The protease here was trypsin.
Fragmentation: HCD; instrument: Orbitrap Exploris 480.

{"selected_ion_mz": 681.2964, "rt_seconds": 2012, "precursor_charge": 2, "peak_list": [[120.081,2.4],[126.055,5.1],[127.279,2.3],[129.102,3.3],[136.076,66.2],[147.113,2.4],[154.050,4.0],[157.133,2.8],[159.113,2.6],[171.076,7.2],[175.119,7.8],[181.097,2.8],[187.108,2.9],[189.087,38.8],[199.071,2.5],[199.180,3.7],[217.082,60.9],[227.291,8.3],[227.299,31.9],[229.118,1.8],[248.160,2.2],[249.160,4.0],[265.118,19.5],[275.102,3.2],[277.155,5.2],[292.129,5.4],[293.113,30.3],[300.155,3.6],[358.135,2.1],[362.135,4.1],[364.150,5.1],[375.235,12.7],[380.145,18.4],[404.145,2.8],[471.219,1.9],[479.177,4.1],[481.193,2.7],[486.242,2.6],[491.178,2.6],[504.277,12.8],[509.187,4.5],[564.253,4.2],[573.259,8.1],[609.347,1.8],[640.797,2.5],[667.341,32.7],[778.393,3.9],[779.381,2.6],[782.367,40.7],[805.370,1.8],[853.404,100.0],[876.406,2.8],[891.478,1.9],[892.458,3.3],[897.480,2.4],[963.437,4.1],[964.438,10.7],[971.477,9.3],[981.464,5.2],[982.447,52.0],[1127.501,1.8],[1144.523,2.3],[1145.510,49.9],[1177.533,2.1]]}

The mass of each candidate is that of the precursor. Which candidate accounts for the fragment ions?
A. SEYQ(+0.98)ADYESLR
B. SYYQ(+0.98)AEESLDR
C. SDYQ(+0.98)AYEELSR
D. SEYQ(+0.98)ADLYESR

Answer: A

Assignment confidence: 99%
Ion assignments: 175.119 [y1]; 375.235 [y3]; 504.277 [y4]; 667.341 [y5]; 782.367 [y6]; 853.404 [y7]; 982.447 [y8]; 1145.510 [y9]; 573.259 [y9++]; 217.082 [b2]; 380.145 [b3]; 509.187 [b4]; 964.438 [y8-H2O]; 1127.501 [y9-H2O]; 564.253 [y9-H2O++]; 199.071 [b2-H2O]; 362.135 [b3-H2O]; 491.178 [b4-H2O]; 189.087 [a2]; 481.193 [a4]; 265.118 [internal EY-CO]; 275.102 [internal EY-H2O]; 293.113 [internal EY]; 364.150 [internal YQ(+0.98)A]; 479.177 [internal YQ(+0.98)AD]; 136.076 [immonium Y]